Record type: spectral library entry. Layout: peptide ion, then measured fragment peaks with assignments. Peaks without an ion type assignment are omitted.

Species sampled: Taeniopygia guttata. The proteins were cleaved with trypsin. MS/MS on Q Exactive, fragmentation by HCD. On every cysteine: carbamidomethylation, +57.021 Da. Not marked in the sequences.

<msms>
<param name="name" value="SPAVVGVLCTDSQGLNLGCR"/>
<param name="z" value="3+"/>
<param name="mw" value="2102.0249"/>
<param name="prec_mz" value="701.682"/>
<mz_array>157.097 169.097 171.113 175.119 185.092 185.165 213.161 216.099 217.082 228.134 256.129 262.086 268.165 270.182 274.124 327.203 355.197 377.113 392.170 426.271 454.266 505.255 511.289 582.360 610.355 619.297 723.437 732.377 789.403 917.461 987.471 1004.497 1119.515 1220.572</mz_array>
<intensity_array>161 159 71 405 217 209 75 228 49 126 584 48 137 49 115 247 444 128 546 55 223 321 219 73 441 637 164 213 1000 200 54 243 150 159</intensity_array>
<ann>"a2" "int PA" "int AV" "y1" "b2" "int VL-CO" "int VL" "int SQ" "int TD" "a3" "b3" "int CT" "int PAV" "int AVV" "int LC" "a4" "b4" "int CTD" "y3" "a5" "b5" "y4" "b6" "a7" "b7" "y5" "b8" "y6" "y7" "y8" "y9-NH3" "y9" "y10" "y11"</ann>
</msms>
Match probability: 0.99

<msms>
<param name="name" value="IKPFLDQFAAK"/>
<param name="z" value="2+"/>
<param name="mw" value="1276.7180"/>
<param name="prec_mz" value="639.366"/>
<mz_array>101.072 120.081 129.102 130.086 147.113 201.124 218.150 225.161 242.186 358.213 436.258 473.240 518.779 547.290 564.317 601.301 679.342 748.368 792.423 939.493 1036.546</mz_array>
<intensity_array>36 488 1000 46 95 18 20 17 58 21 21 33 49 17 34 17 53 19 83 77 247</intensity_array>
<ann>"Imm-Q" "Imm-F" "y1-H2O" "y1-NH3" "y1" "y2-NH3" "y2" "b2-NH3" "b2" "int PFL" "y4" "int PFLD" "y9 2+" "y5-NH3" "y5" "int PFLDQ" "y6" "int PFLDQF" "y7" "y8" "y9"</ann>
</msms>
Match probability: 0.99